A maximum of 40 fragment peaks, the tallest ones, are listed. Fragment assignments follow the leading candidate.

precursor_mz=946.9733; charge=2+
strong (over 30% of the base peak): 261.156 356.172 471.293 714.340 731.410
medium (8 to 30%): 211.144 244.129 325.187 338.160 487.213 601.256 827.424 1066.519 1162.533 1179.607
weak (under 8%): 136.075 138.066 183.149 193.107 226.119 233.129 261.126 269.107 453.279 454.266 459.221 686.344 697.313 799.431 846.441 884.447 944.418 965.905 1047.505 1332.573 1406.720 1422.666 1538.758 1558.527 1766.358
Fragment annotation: [(261.156, "y2 +NK"), (471.293, "y4 +PI"), (731.410, "y6 +PY"), (846.441, "y7 +D"), (1066.519, "y9 +GY"), (1179.607, "y10 +I"), (356.172, "b3 +AFH"), (487.213, "b4 +M"), (601.256, "b5 +N"), (714.340, "b6 +L"), (827.424, "b7 +I"), (884.447, "b8 +G"), (1047.505, "b9 +Y"), (1162.533, "b10 +D"), (244.129, "y2-NH3"), (453.279, "y4-H2O"), (454.266, "y4-NH3"), (338.160, "b3-H2O"), (697.313, "b6-NH3"), (459.221, "a4"), (686.344, "a6"), (799.431, "a7"), (183.149, "PI-CO internal"), (211.144, "PI internal"), (233.129, "PY-CO internal"), (261.126, "PY internal"), (269.107, "HM internal"), (325.187, "PIN internal"), (136.075, "imm. Y")]
Plausible peptides:
* AFHMNLIGYDPYPINK (prob. 99%)
Molecular formula: C89H129N21O23S; Matched intensity: 93%; Bond coverage: 10 of 15; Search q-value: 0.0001; Protein: 2-hydroxyacid dehydrogenase (NVIE_016370, A0A060HH33); Position in protein: 166-181; Protein's organism: Nitrososphaera viennensis

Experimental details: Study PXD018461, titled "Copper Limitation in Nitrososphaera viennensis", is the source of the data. Species: Nitrososphaera viennensis EN76. Sample details: strain: EN76; material: cells; treatment: copper limitation (TETA chelator); time: 13 days; extract: TRIzol protein extract. Digestion: trypsin. Spectra were acquired on Q Exactive Plus. Charge deconvolution was applied to those fragments whose charge was readable.